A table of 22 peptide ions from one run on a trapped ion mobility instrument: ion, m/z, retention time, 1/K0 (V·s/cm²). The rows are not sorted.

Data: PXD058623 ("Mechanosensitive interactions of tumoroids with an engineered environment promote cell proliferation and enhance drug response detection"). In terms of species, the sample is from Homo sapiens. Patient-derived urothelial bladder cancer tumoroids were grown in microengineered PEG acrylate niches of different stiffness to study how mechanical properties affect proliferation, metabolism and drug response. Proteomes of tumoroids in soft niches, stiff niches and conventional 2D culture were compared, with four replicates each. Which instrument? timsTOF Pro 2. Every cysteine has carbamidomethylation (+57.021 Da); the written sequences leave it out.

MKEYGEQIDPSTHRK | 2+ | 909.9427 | 9.0 min | 1.048
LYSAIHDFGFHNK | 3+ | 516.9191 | 22.7 min | 0.777
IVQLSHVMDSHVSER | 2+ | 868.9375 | 19.1 min | 1.106
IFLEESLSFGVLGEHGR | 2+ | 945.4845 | 37.8 min | 1.143
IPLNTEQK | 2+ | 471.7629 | 10.9 min | 0.789
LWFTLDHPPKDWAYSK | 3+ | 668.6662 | 33.5 min | 0.876
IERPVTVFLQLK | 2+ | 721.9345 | 32.9 min | 1.010
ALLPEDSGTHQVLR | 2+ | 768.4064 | 20.4 min | 1.007
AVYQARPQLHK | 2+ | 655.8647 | 8.8 min | 0.934
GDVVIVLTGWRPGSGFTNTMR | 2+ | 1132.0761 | 37.2 min | 1.240
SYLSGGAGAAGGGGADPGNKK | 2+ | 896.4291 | 10.2 min | 1.206
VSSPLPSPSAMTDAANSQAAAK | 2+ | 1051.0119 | 26.4 min | 1.183
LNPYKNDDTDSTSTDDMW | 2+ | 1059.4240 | 27.6 min | 1.126
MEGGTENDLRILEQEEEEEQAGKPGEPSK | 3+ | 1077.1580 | 27.0 min | 1.162
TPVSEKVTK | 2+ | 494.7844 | 6.2 min | 0.808
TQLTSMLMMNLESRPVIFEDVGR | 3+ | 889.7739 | 42.1 min | 0.950
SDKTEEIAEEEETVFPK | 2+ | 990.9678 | 26.8 min | 1.111
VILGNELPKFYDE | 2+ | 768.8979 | 35.0 min | 0.995
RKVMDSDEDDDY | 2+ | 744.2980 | 9.7 min | 0.933
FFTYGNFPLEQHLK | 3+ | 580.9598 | 33.6 min | 0.840
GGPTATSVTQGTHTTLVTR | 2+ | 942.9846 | 15.6 min | 1.174
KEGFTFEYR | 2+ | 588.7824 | 20.9 min | 0.864